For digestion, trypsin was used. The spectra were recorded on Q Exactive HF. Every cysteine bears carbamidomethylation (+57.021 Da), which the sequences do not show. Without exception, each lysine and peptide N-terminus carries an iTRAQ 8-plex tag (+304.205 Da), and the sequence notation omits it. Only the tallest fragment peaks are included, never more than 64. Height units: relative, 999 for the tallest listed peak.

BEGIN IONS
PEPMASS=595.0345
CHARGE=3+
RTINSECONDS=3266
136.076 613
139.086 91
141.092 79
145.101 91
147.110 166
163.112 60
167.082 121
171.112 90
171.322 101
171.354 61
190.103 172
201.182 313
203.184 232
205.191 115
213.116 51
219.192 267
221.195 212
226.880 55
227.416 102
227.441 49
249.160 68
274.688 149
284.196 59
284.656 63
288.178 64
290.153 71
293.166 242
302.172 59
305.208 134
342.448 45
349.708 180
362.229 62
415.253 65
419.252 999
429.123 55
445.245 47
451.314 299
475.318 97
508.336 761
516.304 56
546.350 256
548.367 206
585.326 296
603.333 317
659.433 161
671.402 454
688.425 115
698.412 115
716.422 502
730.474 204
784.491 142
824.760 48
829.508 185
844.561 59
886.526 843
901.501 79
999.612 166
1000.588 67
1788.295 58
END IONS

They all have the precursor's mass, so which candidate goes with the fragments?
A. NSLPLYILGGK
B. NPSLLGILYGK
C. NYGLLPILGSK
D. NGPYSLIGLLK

Answer: B

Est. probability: 0.99
Peak annotations: b1+ at 419.252 | b6+ at 886.526 | y2+ at 508.336 | immonium Y at 136.076 | b4+ at 716.422 | y3+ at 671.402 | b3+ at 603.333 | y1+ at 451.314 | b3-H2O+ at 585.326 | b5+ at 829.508 | b7+ at 999.612 | y4+ at 784.491 | a4+ at 688.425 | b4-H2O+ at 698.412 | int. LG at 171.112 | int. LLG at 284.196 | b2+ at 516.304